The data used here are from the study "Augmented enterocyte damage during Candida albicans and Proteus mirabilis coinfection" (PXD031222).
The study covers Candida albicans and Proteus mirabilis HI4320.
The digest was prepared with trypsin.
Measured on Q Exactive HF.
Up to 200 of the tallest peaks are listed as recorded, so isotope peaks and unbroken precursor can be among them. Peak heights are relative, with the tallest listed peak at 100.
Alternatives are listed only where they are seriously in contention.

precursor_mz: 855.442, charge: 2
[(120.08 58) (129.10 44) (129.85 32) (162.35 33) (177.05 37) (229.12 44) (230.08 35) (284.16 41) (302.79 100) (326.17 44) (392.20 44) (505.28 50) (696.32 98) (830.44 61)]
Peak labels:
m/z 392.20: y3
m/z 505.28: y4
m/z 830.44: y7
m/z 696.32: b6
m/z 129.10: y1-H2O
m/z 326.17: internal-PLD
Assignment: [-17.0265]-QILDNELAPLDINMK (0.90)
Mods: cyclisation to pyroglutamate on the N-terminus
Chemical formula: C75H124N18O25S
Calculated monoisotopic mass: 1708.8706 Da
Share of listed intensity explained: 47%
Protein: GTP pyrophosphokinase (relA, B4EUF3)
Residues: 513-527